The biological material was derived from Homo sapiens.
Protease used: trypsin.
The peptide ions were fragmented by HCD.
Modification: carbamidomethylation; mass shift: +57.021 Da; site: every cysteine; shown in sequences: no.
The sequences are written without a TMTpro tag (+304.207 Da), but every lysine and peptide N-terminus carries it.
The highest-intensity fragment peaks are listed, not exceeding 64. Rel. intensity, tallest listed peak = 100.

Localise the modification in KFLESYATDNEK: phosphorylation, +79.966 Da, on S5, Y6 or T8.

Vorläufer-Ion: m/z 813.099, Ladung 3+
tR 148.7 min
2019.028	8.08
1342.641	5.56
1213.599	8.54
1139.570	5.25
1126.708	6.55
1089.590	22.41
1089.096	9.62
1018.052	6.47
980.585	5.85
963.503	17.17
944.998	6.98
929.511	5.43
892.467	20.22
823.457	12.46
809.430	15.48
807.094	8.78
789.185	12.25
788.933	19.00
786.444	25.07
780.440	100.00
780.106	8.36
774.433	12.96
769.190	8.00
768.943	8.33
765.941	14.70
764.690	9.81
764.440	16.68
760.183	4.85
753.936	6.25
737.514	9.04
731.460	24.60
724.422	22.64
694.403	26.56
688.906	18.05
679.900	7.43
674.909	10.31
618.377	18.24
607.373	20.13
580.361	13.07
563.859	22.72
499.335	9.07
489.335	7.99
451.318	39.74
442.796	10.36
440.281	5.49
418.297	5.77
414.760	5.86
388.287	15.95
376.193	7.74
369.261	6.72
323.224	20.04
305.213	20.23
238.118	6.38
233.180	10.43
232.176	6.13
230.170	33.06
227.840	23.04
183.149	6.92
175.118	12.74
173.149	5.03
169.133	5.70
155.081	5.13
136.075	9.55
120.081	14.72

Result: site T8, KFLESYAT[Phospho]DNEK. b6 2+ at 688.906 and b7 2+ at 724.422 can be matched with the modification on T8, but not with it on Y6. The modification must be on T8, not on S5, to fit b5 2+ at 607.373, b6 2+ at 688.906 and b7 2+ at 724.422.

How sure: 99%
Marked peaks: 120.081 immonium F | 136.075 immonium Y | 305.213 whole tag | 369.261 b1 2+ | 442.796 b2 2+ | 451.318 y1 | 499.335 b3 2+ | 563.859 b4 2+ | 580.361 y2 | 607.373 b5 2+ | 679.900 b6-H2O 2+ | 688.906 b6 2+ | 694.403 y3 | 724.422 b7 2+ | 737.514 b1 | 765.941 b8-H3PO4 2+ | 780.440 prec-H3PO4 3+ | 807.094 prec-H2O 3+ | 809.430 y4 | 823.457 b9-H3PO4 2+ | 892.467 y5-H3PO4 | 944.998 b11-H3PO4 2+ | 963.503 y6-H3PO4 | 1126.708 b4 | 1213.599 y8-H3PO4 | 1342.641 y9-H3PO4